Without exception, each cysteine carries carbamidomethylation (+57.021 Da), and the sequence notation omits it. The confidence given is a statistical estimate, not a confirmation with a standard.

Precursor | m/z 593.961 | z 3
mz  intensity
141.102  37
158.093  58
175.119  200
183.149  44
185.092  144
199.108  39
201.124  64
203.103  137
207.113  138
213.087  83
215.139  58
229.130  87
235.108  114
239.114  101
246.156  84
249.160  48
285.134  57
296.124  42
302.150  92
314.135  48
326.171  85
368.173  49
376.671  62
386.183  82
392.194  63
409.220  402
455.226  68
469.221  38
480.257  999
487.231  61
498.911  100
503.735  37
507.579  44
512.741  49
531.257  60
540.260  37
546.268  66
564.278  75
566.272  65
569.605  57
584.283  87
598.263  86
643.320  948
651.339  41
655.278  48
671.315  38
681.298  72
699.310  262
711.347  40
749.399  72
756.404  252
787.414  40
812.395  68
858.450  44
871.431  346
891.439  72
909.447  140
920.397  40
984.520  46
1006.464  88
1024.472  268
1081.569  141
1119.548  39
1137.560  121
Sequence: DPTFHTPLDLYAYAR (99%)
Elemental formula: C83H118N20O24 | Monoisotopic mass: 1778.8628 Da | Intensity explained: 81% | Protein: Galectin-3-binding protein (Lgals3bp, Q07797) | Residues: 254-268 | Precursor neutral mass: 1778.861 Da | Order taken from the database: D1-P2, F4-H5
Peak identities:
175.119: y1
246.156: y2
409.220: y3
480.257: y4
643.320: y5
756.404: y6
871.431: y7
984.520: y8
1081.569: y9
213.087: b2
314.135: b3
598.263: b5
699.310: b6
909.447: b8
455.226: b8^2
1024.472: b9
512.741: b9^2
1137.560: b10
158.093: y1-17
229.130: y2-17
392.194: y3-17
651.339: y11-18^2
296.124: b3-18
681.298: b6-18
891.439: b8-18
1006.464: b9-18
503.735: b9-18^2
1119.548: b10-18
185.092: a2
671.315: a6
199.108: PT internal
207.113: YA-28 internal
235.108: YA internal
239.114: HT internal
285.134: FH internal
326.171: PLD internal
368.173: TFH-18 internal
386.183: TFH internal
487.231: TFHT internal
584.283: PTFHT internal

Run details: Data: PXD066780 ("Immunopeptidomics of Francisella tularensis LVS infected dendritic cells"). Was there a digestion step? No, the peptides were measured without protease treatment. Spectrometer: Q Exactive.